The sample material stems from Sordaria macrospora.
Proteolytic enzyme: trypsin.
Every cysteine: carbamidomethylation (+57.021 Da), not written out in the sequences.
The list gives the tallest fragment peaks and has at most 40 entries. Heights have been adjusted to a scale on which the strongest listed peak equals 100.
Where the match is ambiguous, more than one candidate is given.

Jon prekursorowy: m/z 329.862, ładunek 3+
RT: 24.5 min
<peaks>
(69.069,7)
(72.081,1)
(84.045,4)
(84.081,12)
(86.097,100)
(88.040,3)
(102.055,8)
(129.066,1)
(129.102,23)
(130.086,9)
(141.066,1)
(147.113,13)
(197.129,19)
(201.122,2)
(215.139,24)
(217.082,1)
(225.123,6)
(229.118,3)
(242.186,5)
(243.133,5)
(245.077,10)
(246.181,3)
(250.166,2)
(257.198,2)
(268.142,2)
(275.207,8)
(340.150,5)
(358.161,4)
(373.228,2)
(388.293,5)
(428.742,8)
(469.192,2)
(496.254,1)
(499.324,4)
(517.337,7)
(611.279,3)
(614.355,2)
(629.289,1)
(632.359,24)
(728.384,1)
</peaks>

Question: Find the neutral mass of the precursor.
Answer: Neutral mass: 986.564 Da; formula: (m/z − 1.00728) × 3.

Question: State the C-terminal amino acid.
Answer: Lysine, symbol K.

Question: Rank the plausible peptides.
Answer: {"IELDELKK": "99%"}

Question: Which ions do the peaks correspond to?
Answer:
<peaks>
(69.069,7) ?
(72.081,1) ?
(84.045,4) imm. E-H2O
(84.081,12) imm. K-NH3
(86.097,100) imm. L/I
(88.040,3) imm. D
(102.055,8) imm. E
(129.066,1) ?
(129.102,23) y1-H2O
(130.086,9) y1-NH3
(141.066,1) ?
(147.113,13) y1
(197.129,19) ?
(201.122,2) internal LD-CO
(215.139,24) a2
(217.082,1) internal DE-CO
(225.123,6) b2-H2O
(229.118,3) internal LD
(242.186,5) internal LK
(243.133,5) b2
(245.077,10) internal DE
(246.181,3) ?
(250.166,2) y4-H2O++
(257.198,2) y2-H2O
(268.142,2) ?
(275.207,8) y2
(340.150,5) internal ELD-H2O
(358.161,4) internal ELD
(373.228,2) y6++
(388.293,5) y3
(428.742,8) y7-H2O++
(469.192,2) ?
(496.254,1) ?
(499.324,4) y4-H2O
(517.337,7) y4
(611.279,3) ?
(614.355,2) y5-H2O
(629.289,1) ?
(632.359,24) y5
(728.384,1) ?
</peaks>

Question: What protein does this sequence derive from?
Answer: Uncharacterized protein (SMACR_03465, A0A8S8ZXP4), residues 961 to 968.